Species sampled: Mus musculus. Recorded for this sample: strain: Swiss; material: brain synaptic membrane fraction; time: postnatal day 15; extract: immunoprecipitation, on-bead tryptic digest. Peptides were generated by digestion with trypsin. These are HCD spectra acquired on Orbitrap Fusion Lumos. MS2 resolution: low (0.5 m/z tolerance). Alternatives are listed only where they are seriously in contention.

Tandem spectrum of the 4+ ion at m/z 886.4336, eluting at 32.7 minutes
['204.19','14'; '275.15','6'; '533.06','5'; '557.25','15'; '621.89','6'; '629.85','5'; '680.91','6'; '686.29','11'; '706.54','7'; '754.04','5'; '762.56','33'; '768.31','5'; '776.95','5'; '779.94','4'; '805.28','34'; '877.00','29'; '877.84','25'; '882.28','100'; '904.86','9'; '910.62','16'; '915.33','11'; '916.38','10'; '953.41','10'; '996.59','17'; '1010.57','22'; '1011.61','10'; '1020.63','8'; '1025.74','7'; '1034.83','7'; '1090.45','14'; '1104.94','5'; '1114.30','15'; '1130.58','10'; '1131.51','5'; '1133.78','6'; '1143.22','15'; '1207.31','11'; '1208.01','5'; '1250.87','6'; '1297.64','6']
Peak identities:
882.28	precursor-H2O⁴⁺
805.28	b22³⁺
762.56	b21³⁺ or y16²⁺
877.00	b24³⁺
1010.57	b18²⁺
910.62	b25³⁺
1143.22	b21²⁺
557.25	y7
1090.45	b31³⁺
204.19	y2
1207.31	b22²⁺
686.29	y8
915.33	y10
1130.58	y12
953.41	b26³⁺
706.54	b19³⁺
1250.87	b23²⁺
275.15	y3
1131.51	y12 M+1
629.85	y13²⁺
776.95	b14²⁺
Call: AGPAWM(+15.99)VTRNEGHEEKPLPPAQSQTQEGGPAAGK (fairly high, 90%)
Mods: oxidation on M6 | Chemical formula: C151H236N46O51S | Mass error: +1.3 ppm | Bond coverage: 12 of 33 | Measured neutral mass: 3541.705 Da